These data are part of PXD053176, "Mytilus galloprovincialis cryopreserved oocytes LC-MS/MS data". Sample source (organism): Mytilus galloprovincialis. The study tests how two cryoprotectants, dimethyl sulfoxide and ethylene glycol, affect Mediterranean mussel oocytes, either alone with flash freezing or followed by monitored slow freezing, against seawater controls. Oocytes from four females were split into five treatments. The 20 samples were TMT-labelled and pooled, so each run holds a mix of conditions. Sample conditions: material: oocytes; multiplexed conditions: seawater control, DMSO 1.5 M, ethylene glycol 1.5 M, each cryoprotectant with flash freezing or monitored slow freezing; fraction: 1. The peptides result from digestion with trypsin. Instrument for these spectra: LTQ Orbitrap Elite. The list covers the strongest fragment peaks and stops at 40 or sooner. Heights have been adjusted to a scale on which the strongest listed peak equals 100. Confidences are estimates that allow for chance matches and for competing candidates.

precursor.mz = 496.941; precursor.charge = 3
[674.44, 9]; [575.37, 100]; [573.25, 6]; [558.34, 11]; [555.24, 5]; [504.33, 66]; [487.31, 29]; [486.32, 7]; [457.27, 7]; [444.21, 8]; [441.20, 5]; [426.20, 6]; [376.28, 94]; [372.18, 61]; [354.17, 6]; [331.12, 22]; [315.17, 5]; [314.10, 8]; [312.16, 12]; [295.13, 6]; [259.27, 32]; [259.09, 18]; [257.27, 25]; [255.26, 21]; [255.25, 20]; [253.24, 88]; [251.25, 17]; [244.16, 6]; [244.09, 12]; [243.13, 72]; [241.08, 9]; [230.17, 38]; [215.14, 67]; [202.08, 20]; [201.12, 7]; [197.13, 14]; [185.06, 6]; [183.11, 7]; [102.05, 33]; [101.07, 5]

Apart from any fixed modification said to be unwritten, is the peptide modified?
Yes. Modification list: a TMT 6/10/11-plex tag on K11.

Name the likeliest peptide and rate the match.
1. LEEISNEVAQK[TMT6plex] | 99%

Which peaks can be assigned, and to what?
  101.07 imm. Q
  102.05 imm. E
  183.11 IS-H2O internal
  201.12 IS internal
  202.08 SN internal
  215.14 a2
  230.17 intact tag
  241.08 EE-H2O internal
  243.13 b2
  244.09 NE internal
  244.16 y2-NH3(2+)
  259.09 EE internal
  315.17 ISN internal
  331.12 SNE internal
  354.17 b3-H2O
  372.18 b3
  376.28 y1
  444.21 EISN internal
  486.32 y2-H2O
  487.31 y2-NH3
  504.33 y2
  558.34 y3-NH3
  575.37 y3
  674.44 y4

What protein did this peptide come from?
Vitellogenin (MGAL_10B083961, A0A8B6F3S5), residues 1678 to 1688.

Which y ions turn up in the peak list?
y1, y2, y3 and y4.

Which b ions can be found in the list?
b2 and b3.

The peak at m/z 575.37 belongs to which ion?
The ion y3 gives the peak at m/z 575.37; it corresponds to the last 3 residues (AQK), charge 1+.